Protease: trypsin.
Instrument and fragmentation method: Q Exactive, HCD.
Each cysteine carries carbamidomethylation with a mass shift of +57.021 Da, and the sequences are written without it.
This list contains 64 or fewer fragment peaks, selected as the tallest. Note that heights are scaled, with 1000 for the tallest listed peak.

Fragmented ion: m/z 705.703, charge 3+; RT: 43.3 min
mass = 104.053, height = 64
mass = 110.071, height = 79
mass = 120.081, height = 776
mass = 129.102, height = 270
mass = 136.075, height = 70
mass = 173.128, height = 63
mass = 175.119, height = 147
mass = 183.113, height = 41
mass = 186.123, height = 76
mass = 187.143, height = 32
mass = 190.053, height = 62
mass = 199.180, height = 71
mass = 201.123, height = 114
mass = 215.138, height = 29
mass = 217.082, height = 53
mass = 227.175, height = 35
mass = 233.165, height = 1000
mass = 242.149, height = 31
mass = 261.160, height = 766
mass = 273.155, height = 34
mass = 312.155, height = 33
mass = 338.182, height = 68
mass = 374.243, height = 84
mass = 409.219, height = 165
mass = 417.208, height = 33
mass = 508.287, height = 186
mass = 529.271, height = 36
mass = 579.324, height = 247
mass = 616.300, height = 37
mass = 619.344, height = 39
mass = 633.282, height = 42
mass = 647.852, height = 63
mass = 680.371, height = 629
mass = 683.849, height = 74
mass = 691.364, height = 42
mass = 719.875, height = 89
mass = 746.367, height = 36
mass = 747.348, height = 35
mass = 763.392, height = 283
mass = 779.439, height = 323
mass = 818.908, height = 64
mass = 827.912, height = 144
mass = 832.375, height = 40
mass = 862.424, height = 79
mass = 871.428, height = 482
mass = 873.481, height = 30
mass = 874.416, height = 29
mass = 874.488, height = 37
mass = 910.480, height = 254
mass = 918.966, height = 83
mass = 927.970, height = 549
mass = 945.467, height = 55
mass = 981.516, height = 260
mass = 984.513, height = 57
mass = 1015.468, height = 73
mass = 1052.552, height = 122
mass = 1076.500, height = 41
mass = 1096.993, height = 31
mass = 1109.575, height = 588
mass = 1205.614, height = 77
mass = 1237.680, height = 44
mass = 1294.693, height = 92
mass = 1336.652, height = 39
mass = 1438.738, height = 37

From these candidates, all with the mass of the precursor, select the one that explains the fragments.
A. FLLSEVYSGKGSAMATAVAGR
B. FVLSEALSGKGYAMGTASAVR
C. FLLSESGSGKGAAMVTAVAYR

C, FLLSESGSGKGAAMVTAVAYR.

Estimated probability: 0.99
Ion assignments: imm. M at 104.05, imm. F at 120.08, imm. Y at 136.08, int. LS-CO at 173.13, y1 at 175.12, int. LS-H2O at 183.11, int. GK at 186.12, int. LL-CO at 199.18, int. LS at 201.12, int. SE at 217.08, int. LL at 227.18, a2 at 233.17, int. AVA at 242.15, b2 at 261.16, int. SGK at 273.16, y2 at 338.18, b3 at 374.24, y3 at 409.22, y4 at 508.29, y5 at 579.32, y12++ at 619.34, y13++ at 647.85, y6 at 680.37, y14++ at 691.36, y15++ at 719.88, y16++ at 763.39, y7 at 779.44, y17-H2O++ at 818.91, y17++ at 827.91, y18-H2O++ at 862.42, y18++ at 871.43, y8 at 910.48, y19-H2O++ at 918.97, y19++ at 927.97, y9 at 981.52, y20++ at 984.51, y10 at 1052.55, y11 at 1109.58, b13 at 1205.61, y12 at 1237.68, y13 at 1294.69, b14 at 1336.65, y15 at 1438.74